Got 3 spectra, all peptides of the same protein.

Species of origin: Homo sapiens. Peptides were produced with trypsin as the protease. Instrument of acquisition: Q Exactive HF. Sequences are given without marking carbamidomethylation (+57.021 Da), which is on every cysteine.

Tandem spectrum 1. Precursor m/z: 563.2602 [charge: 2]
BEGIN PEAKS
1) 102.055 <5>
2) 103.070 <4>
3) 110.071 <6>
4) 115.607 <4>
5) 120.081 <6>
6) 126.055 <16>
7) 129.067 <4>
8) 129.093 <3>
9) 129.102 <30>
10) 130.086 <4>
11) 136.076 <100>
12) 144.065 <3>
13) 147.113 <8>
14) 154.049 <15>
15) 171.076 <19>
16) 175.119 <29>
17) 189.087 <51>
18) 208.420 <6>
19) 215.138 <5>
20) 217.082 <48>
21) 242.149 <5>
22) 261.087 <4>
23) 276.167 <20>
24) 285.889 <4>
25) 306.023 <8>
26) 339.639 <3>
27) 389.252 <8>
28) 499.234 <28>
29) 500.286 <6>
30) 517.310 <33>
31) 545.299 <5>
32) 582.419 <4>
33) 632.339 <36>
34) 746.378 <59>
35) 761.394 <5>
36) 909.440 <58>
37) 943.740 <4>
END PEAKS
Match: SEYNDQLTR (99%)
Peak identities:
y1 +R 175.119
y2 +T 276.167
y3 +L 389.252
y4 +Q 517.310
y5 +D 632.339
y6 +N 746.378
y7 +Y 909.440
b2 +SE 217.082
y4-NH3 500.286
a2 189.087
LT internal 215.138
QL internal 242.149
immonium E 102.055
immonium Y 136.076

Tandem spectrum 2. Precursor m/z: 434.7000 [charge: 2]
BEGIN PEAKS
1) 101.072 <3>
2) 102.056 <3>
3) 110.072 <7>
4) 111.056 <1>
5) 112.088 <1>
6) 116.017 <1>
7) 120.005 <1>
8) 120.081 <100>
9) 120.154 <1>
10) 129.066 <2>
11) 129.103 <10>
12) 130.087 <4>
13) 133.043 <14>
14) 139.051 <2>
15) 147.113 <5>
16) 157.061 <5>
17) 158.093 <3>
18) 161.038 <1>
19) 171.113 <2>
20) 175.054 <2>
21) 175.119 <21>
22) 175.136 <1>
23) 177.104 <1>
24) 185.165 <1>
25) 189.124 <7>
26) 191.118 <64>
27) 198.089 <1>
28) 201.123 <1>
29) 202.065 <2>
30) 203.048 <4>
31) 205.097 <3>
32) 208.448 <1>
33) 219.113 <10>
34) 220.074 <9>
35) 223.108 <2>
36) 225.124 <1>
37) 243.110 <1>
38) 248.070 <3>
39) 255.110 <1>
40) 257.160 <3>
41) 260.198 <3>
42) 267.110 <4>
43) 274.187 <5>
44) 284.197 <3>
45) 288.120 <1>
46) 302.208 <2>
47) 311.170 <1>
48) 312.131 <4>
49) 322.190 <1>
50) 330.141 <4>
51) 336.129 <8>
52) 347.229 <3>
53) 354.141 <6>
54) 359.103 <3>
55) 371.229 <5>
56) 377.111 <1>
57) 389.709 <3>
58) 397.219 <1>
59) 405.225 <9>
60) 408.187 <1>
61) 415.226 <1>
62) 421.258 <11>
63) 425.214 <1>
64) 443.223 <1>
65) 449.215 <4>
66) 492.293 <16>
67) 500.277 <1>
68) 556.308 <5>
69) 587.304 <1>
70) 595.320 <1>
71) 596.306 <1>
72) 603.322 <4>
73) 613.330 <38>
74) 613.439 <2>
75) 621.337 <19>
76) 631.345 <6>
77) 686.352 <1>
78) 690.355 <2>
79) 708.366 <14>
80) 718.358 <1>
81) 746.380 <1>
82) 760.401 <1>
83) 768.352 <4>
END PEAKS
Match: CSEAFVR (90%)
Peak identities:
y1 +R 175.119
y2 +V 274.187
y3 +F 421.258
y4 +A 492.293
y5 +E 621.337
y5++ 311.170
y6 +S 708.366
b2 +CS 248.070
b3 +E 377.111
y1-NH3 158.093
y2-NH3 257.160
y5-H2O 603.322
y6-H2O 690.355
b3-H2O 359.103
a1 133.043
a2 220.074
AF-CO internal 191.118
AF internal 219.113
SEA internal 288.120
immonium E 102.056
immonium R-NH3 112.088
immonium F 120.081

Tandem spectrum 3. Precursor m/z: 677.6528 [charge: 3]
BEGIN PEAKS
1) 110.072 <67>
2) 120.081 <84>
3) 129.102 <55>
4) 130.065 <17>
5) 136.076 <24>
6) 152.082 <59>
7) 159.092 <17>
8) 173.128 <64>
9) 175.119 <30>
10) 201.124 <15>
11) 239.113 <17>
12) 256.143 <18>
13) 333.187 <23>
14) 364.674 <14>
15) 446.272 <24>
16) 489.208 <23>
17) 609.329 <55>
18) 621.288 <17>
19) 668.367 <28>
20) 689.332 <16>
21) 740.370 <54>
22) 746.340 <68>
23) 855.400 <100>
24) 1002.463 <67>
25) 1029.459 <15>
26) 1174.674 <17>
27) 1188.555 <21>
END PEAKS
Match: HTSYISGPWFDMYLSAR (99%)
Peak identities:
y1 +R 175.119
y3 +SA 333.187
y4 +L 446.272
y5 +Y 609.329
y6 +M 740.370
y7 +D 855.400
y8 +F 1002.463
y9 +W 1188.555
b2 +HT 239.113
b4 +SY 489.208
b6 +IS 689.332
b7 +G 746.340
b9 +PW 1029.459
b7-H2O++ 364.674
IS-CO internal 173.128
IS internal 201.124
immonium H 110.072
immonium F 120.081
immonium Y 136.076
immonium W 159.092

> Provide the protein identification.
Carnitine O-palmitoyltransferase 2, mitochondrial (CPT2, P23786).

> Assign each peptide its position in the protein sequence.
HTSYISGPWFDMYLSAR (108-124), SEYNDQLTR (143-151), CSEAFVR (512-518).

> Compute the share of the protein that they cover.
5% of the sequence (33 out of 658 residues).